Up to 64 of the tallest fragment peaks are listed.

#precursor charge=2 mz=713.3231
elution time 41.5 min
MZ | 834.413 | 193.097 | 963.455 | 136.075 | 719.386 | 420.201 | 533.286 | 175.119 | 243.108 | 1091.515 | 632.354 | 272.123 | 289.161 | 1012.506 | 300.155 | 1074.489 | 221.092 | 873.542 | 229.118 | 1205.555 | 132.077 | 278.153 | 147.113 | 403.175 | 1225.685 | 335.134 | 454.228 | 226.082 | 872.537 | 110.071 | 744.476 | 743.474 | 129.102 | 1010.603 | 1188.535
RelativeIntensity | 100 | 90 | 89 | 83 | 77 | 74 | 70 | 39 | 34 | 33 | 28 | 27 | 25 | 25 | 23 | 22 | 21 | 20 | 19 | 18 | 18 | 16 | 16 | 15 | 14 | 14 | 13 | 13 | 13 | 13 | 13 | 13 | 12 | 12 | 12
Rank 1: GYNQEDSVIMNR
ID confidence: near certain
PTMs: none; Mass error: -2.6 ppm; Matched intensity: 75%; Bond coverage: 10 of 11; From protein: DNA-directed RNA polymerase II subunit RPB2 (POLR2B, P30876); Position in protein: 787-798; Protein's organism: Homo sapiens; Order not shown by the fragments: G1-Y2
Peak identities:
136.08 imm Y
175.12 y1
193.10 a2
221.09 b2
243.11 internal NQ
289.16 y2
335.13 b3
403.18 y3-NH3
420.20 y3
533.29 y4
632.35 y5
719.39 y6
834.41 y7
963.46 y8
1074.49 y9-NH3
1091.52 y9
1188.54 y10-NH3
1205.56 y10

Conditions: The biological source of the sample is Homo sapiens. Sample conditions: clinical group: histologically normal; time: adult; material: B cells; extract: basic reversed-phase peptide fractionation; method: basic reversed-phase fractionation, LTQ Orbitrap Elite; fraction: 19. For these spectra the fragmentation method was HCD.